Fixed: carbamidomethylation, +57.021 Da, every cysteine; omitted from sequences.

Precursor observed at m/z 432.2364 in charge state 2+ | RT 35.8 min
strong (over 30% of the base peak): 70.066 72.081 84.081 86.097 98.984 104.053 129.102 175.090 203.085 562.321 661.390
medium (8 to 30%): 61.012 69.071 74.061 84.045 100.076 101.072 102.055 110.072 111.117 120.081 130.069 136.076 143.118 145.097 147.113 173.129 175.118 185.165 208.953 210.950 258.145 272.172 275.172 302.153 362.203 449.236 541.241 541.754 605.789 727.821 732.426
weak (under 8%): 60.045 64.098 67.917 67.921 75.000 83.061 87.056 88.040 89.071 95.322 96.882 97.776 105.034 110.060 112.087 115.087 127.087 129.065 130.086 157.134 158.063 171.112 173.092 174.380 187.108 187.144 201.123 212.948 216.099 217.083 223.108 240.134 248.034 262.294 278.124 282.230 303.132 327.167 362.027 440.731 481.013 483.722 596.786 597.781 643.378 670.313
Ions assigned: {"60.045": "imm. S", "72.081": "imm. V", "84.045": "imm. Q-NH3", "84.081": "imm. K-NH3", "86.097": "imm. L/I", "101.072": "imm. Q", "104.053": "imm. M", "129.102": "y1-H2O+", "130.086": "y1-NH3+", "143.118": "internal-AV-CO", "147.113": "y1+", "171.112": "internal-AV", "173.129": "internal-LS-CO", "175.090": "a2+", "201.123": "internal-LS", "203.085": "b2+", "216.099": "internal-SQ", "258.145": "y2-NH3+", "275.172": "y2+", "302.153": "b3+", "303.132": "internal-SSQ", "362.203": "y3+", "449.236": "y4+", "562.321": "y5+", "643.378": "y6-H2O+", "661.390": "y6+", "732.426": "y7+"}
First choice: MAVLSSQK
Conf.: 99%
Modifications: none
Chemical formula: C36H66N10O12S
Theoretical neutral mass: 862.4582 Da
Mass error: +0.0 ppm
Intensity explained: 56%
Bonds covered: 7 of 7

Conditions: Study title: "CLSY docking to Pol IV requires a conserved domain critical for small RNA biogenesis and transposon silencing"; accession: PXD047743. Species sampled: Arabidopsis thaliana. Flower tissue immunoprecipitation, methanol/ammonium acetate precipitation, reduction, alkylation, trypsin digestion; Easy-nanoLC-1000 coupled to Q-Exactive Plus, data-dependent acquisition, 160 min gradient. Recorded for this sample: material: flowers, immunoprecipitated. Digestion enzyme: trypsin.